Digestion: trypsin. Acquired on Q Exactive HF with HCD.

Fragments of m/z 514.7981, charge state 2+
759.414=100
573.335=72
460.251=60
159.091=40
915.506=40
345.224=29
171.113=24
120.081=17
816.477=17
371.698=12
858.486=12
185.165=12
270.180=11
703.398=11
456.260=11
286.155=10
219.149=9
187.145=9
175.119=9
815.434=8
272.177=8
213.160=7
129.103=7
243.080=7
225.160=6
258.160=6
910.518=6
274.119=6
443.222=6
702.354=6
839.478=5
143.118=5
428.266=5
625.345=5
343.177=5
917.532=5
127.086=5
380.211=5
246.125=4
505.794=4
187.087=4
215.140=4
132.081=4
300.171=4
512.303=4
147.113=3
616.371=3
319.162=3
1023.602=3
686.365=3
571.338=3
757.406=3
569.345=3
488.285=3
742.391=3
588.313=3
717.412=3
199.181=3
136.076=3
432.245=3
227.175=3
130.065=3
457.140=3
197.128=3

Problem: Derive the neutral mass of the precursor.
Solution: 1027.582 Da, found by subtracting 1.00728 from the m/z and multiplying the difference by 2.

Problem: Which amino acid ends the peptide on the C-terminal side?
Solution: Arginine, R.

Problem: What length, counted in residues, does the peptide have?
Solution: 9 amino acid residues.

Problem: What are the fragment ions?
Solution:
y1+: 175.119
y3+: 345.224
y4+: 460.251
y5+: 573.335
y6+: 759.414
y6++: 380.211
y7+: 858.486
y8+: 915.506
b2+: 171.113
b3+: 270.180
b4+: 456.260
b5+: 569.345
y4-NH3+: 443.222
y6-NH3+: 742.391
y6-NH3++: 371.698
a2+: 143.118
a4+: 428.266
precursor-H2O++: 505.794
internal-VW-CO: 258.160
internal-WL-CO: 272.177
internal-VW: 286.155
internal-WL: 300.171
internal-GVW: 343.177
imm W: 159.091

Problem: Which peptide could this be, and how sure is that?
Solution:
1. LGVWLN(+0.98)GLR | very high

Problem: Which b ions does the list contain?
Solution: b2, b3, b4 and b5.

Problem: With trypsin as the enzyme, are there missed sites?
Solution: No, none.

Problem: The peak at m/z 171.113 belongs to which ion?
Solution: You are looking at b2+ at m/z 171.113, which corresponds to the first 2 residues (LG), charge 1+.

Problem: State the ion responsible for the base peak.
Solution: The peak at m/z 759.414 is the ion y6+, which here means the last 6 residues (WLNGLR), charge 1+.